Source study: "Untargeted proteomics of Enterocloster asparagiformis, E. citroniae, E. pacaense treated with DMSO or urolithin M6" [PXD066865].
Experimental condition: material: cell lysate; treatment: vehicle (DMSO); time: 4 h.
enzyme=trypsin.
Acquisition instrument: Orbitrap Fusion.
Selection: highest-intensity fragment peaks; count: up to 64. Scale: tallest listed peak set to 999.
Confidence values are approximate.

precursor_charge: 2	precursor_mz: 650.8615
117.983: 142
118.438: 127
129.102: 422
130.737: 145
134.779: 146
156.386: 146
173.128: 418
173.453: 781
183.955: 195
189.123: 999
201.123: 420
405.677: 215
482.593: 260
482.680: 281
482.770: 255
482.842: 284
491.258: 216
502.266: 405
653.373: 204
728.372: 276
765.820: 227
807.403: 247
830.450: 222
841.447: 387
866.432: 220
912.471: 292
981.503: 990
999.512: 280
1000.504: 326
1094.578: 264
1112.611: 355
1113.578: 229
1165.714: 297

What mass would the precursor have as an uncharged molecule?
1299.708 Da; that is (m/z − 1.00728) times 2.

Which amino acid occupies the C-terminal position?
Glycine (G).

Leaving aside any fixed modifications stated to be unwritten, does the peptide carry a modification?
No.

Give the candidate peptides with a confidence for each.
SLGPFPEIASLLG
Confidence: very high, 99%

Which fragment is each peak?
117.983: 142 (n/a)
118.438: 127 (n/a)
129.102: 422 (n/a)
130.737: 145 (n/a)
134.779: 146 (n/a)
156.386: 146 (n/a)
173.128: 418 (a2)
173.453: 781 (n/a)
183.955: 195 (n/a)
189.123: 999 (y2)
201.123: 420 (b2)
405.677: 215 (n/a)
482.593: 260 (n/a)
482.680: 281 (n/a)
482.770: 255 (n/a)
482.842: 284 (n/a)
491.258: 216 (n/a)
502.266: 405 (b5)
653.373: 204 (n/a)
728.372: 276 (n/a)
765.820: 227 (n/a)
807.403: 247 (n/a)
830.450: 222 (n/a)
841.447: 387 (b8)
866.432: 220 (n/a)
912.471: 292 (b9)
981.503: 990 (b10-H2O)
999.512: 280 (b10)
1000.504: 326 (n/a)
1094.578: 264 (b11-H2O)
1112.611: 355 (b11)
1113.578: 229 (n/a)
1165.714: 297 (n/a)

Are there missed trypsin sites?
No.

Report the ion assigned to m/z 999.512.
m/z 999.512 is labelled b10, which refers to the first 10 residues (SLGPFPEIAS), charge 1+.

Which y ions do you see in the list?
y2.